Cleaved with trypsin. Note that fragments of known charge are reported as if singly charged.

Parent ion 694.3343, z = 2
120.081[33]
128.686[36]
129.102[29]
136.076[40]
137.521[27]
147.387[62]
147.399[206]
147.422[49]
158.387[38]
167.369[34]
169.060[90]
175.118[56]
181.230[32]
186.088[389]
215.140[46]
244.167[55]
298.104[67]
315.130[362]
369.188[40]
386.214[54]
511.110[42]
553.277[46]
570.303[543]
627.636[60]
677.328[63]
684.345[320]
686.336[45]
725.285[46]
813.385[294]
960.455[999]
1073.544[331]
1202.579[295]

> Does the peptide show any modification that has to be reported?
None.

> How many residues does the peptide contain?
It has 12 residues.

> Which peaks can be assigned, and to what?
{"y1 +R": 175.118, "y3 +PN": 386.214, "y5 +PS": 570.303, "y6 +N": 684.345, "y7 +E": 813.385, "y8 +F": 960.455, "y9 +I": 1073.544, "y10 +E": 1202.579, "b2 +GQ": 186.088, "b3 +E": 315.130, "y3-NH3": 369.188, "y5-NH3": 553.277, "b2-NH3": 169.060, "b3-NH3": 298.104, "imm F": 120.081}

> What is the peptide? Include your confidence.
GQEIFENPSPNR (99%)

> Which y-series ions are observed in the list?
y1, y3, y5, y6, y7, y8, y9 and y10.

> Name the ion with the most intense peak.
The peak at m/z 960.455 comes from y8, that is, the last 8 residues (FENPSPNR), charge 1+.

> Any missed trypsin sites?
None.

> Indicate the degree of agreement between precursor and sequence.
Calc. m/z 694.3337, error +0.9 ppm.